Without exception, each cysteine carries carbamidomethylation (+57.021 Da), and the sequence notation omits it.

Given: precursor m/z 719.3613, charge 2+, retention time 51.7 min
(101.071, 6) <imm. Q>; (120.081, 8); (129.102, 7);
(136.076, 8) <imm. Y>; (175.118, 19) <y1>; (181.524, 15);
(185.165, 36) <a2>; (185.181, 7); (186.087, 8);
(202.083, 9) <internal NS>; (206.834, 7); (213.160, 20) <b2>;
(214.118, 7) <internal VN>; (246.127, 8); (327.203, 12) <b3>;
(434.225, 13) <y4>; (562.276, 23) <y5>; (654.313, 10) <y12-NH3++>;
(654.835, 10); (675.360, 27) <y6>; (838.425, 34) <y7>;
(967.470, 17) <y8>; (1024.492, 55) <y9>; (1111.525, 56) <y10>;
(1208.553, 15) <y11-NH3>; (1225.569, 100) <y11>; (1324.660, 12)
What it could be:
  IVNSGEYIQMAGR	very high, 99%
Modifications: none; Formula: C61H100N18O20S; Share of listed intensity explained: 85%; Cleavages seen: 9 of 12; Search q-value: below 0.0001; Source protein: Superkiller viralicidic activity 2 family 2, putative (TGME49_213770, S8GRQ6); Protein's organism: Toxoplasma gondii; Residues the ladder does not order: I1-V2, M10-G12

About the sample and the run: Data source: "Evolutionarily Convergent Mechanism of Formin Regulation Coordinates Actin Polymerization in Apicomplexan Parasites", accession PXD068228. Material from Toxoplasma gondii ME49 was analysed. Sample details: strain: ME49; extract: in-gel tryptic digest. The digest was prepared with trypsin. Mass spectrometer: Orbitrap Eclipse.